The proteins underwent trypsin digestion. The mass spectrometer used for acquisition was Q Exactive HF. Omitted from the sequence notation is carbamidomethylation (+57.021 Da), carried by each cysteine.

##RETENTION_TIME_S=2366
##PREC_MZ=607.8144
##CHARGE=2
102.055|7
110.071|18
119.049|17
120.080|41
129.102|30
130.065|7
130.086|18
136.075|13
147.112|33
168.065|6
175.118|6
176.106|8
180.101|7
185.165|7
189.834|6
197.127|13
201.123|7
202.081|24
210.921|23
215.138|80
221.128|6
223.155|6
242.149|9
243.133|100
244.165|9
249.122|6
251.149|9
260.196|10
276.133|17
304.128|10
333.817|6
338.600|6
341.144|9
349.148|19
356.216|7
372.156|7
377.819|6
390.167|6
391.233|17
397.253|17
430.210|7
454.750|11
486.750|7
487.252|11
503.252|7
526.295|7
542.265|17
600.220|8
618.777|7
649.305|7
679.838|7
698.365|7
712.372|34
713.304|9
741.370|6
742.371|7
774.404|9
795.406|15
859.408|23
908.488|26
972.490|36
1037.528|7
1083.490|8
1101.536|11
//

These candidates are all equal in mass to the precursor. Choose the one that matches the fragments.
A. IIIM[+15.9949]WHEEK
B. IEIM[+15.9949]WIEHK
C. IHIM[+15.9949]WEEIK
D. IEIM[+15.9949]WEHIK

D, which is IEIM[+15.9949]WEHIK.

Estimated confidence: 99%
Peak labels: 102.055: imm(E), 110.071: imm(H), 129.102: y1-H2O, 130.086: y1-NH3, 147.112: y1, 215.138: a2, 223.155: internal HI-CO, 243.133: b2, 251.149: internal HI, 260.196: y2, 356.216: b3, 372.156: internal EIM[+15.9949]-H2O, 390.167: internal EIM[+15.9949], 397.253: y3, 430.210: y6(2+), 454.750: y7-CH4SO(2+), 486.750: y7(2+), 503.252: b4, 526.295: y4, 542.265: y8-H2O(2+), 600.220: internal M[+15.9949]WEH, 712.372: y5, 795.406: y6-CH4SO, 859.408: y6, 908.488: y7-CH4SO, 972.490: y7, 1101.536: y8